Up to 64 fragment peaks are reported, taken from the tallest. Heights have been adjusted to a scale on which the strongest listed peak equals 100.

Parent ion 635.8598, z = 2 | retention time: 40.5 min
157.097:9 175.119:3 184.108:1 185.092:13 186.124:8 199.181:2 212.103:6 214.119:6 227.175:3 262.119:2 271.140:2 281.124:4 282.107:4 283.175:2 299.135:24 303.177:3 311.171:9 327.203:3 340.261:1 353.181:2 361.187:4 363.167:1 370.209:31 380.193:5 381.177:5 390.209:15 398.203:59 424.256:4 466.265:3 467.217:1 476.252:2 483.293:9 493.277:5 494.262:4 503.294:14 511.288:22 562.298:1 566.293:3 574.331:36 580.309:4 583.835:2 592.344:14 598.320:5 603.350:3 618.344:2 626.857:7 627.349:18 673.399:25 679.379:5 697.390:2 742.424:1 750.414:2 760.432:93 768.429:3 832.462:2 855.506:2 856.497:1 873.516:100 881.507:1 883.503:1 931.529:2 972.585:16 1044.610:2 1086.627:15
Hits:
  SPNVLSVALSQR 99%
Mods: none; Calculated mass: 1269.7041 Da; Precursor mass error: +0.7 ppm; Explained intensity: 94%; Backbone bonds with an ion: 11 of 11; Residues whose order the peaks leave open: none
Fragment matches: 175.119 y1, 303.177 y2, 390.209 y3, 503.294 y4, 574.331 y5, 673.399 y6, 760.432 y7, 873.516 y8, 972.585 y9, 1086.627 y10, 592.344 y11++, 185.092 b2, 299.135 b3, 398.203 b4, 511.288 b5, 598.320 b6, 697.390 b7, 768.429 b8, 881.507 b9, 742.424 y7-H2O, 855.506 y8-H2O, 856.497 y8-NH3, 583.835 y11-NH3++, 281.124 b3-H2O, 282.107 b3-NH3, 380.193 b4-H2O, 381.177 b4-NH3, 493.277 b5-H2O, 494.262 b5-NH3, 580.309 b6-H2O, 679.379 b7-H2O, 750.414 b8-H2O, 157.097 a2, 271.140 a3, 370.209 a4, 483.293 a5, 626.857 precursor-H2O++, 627.349 precursor-NH3++, 184.108 int(PN-CO), 186.124 int(NV-CO), 212.103 int(PN), 214.119 int(NV), 311.171 int(PNV), 327.203 int(NVL), 424.256 int(PNVL)

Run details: Conditions of this sample: run type: standard. Fragmentation used: HCD. Sample: chemically synthesised peptides.